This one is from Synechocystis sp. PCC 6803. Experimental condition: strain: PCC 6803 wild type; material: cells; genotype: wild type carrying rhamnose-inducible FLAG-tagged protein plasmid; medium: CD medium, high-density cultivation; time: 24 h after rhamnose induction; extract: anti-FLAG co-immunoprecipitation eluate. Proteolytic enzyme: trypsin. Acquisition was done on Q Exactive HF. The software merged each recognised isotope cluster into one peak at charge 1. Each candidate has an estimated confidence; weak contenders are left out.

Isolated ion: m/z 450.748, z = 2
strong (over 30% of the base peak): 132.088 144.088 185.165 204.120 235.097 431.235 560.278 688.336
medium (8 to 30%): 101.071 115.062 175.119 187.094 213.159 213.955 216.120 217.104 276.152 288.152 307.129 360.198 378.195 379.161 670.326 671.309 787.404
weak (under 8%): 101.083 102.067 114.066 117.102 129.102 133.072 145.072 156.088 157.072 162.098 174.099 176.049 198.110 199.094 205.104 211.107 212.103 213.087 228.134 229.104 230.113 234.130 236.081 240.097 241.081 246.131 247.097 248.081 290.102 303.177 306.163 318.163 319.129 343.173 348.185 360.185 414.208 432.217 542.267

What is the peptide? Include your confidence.
IVQEAGQR (0.99)

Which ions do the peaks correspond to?
| m/z | ion |
|---|---|
| 175.119 | y1 |
| 303.177 | y2 |
| 360.198 | y3 |
| 431.235 | y4 |
| 216.120 | y4(2+) |
| 560.278 | y5 |
| 688.336 | y6 |
| 787.404 | y7 |
| 213.159 | b2 |
| 343.173 | y3-NH3 |
| 414.208 | y4-NH3 |
| 542.267 | y5-H2O |
| 670.326 | y6-H2O |
| 671.309 | y6-NH3 |
| 185.165 | a2 |
| 228.134 | int. VQ |
| 101.071 | imm. Q |

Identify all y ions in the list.
y1, y2, y3, y4, y5, y6 and y7.

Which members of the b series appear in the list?
b2.

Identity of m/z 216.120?
The annotation at m/z 216.120 is y4(2+), which stands for the last 4 residues (AGQR), charge 2+.

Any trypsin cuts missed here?
No site was missed.